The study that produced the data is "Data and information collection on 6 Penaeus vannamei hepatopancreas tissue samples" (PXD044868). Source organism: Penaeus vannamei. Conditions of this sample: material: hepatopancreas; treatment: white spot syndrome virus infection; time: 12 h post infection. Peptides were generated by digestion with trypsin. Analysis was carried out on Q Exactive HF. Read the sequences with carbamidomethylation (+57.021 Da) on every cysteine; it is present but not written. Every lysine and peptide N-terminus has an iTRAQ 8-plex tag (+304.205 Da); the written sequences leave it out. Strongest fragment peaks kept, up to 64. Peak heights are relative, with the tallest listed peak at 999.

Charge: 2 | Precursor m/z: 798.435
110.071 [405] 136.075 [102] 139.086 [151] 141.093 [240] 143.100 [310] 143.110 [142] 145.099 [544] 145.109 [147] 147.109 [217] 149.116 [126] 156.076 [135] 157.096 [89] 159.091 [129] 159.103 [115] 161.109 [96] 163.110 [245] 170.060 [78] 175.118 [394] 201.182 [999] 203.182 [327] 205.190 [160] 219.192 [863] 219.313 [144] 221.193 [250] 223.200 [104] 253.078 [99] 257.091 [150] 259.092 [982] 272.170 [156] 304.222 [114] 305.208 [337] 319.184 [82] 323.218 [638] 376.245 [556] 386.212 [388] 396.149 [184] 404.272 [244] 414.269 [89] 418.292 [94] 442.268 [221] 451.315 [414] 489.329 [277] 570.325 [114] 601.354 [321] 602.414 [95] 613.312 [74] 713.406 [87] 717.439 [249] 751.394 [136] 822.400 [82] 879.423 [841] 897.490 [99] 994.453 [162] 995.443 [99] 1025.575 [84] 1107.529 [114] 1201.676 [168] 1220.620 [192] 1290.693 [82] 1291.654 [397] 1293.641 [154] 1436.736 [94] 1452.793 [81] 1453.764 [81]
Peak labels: y1 +R = 175.118; y2 +P = 272.170; y7 = 822.400; y8 +G = 879.423; y9 +D = 994.453; y10 +I = 1107.529; y11 +L = 1220.620; b1 +A = 376.245; b2 +L = 489.329; b3 +I = 602.414; b4 +D = 717.439; b9^2 = 613.312; imm H = 110.071
Peptide matches:
1) ALIDGPCHGVPR (prob. 99%)
Modifications: only the fixed ones
Molecular formula: C62[13C]7H114N21[15N]O19S
Matched intensity: 23%
Bonds covered: 8 of 11
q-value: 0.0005
Source protein: Large ribosomal subunit protein eL14 (C7M84_017296, A0A423SKL5)
Location: 65-76
Taxon: Penaeus vannamei
Neutral mass: 1594.855 Da